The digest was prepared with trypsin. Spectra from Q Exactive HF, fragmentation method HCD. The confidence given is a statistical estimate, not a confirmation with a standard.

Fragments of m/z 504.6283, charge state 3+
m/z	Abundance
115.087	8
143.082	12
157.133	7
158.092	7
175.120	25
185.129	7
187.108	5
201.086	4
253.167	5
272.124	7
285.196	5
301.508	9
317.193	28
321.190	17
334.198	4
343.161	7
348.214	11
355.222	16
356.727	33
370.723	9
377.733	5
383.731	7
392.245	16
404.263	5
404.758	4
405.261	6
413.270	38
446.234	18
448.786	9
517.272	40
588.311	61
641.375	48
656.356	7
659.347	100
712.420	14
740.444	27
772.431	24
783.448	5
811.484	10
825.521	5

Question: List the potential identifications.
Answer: IRKQDVIAAAEAAR
Confidence: very strong, 99%

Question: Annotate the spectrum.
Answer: y1 175.120; y3 317.193; y4 446.234; y5 517.272; y6 588.311; y7 659.347; y8 772.431; b5 641.375; b5(2+) 321.190; b6 740.444; b6(2+) 370.723; y1-NH3 158.092; b2-NH3 253.167; internal-AA-CO 115.087; internal-AA 143.082; internal-IA-CO 157.133; internal-IA 185.129; internal-AE 201.086; internal-AAE 272.124; internal-QDV 343.161